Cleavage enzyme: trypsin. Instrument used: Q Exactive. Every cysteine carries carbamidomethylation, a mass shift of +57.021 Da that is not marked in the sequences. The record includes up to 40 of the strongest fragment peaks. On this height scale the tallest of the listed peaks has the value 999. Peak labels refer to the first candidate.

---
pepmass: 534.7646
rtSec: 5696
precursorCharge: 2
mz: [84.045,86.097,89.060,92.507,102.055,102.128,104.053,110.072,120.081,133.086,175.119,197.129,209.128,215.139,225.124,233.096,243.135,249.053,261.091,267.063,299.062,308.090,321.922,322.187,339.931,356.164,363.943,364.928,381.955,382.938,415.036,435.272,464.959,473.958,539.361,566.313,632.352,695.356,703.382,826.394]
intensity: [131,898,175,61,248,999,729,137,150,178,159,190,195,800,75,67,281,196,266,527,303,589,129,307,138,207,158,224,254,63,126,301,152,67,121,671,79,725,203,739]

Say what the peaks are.
175.119	y1
322.187	y2
435.272	y3
566.313	y4
695.356	y5
826.394	y6
243.135	b2
225.124	b2-H2O
356.164	b3-H2O
102.055	a1
215.139	a2
233.096	int(ME-CO)
261.091	int(ME)
84.045	imm E-H2O
86.097	imm L/I
104.053	imm M
120.081	imm F

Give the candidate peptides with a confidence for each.
ELMEMLFR
Posterior probability: 99%

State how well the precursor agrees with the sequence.
Calc. m/z 534.7645, error +0.3 ppm.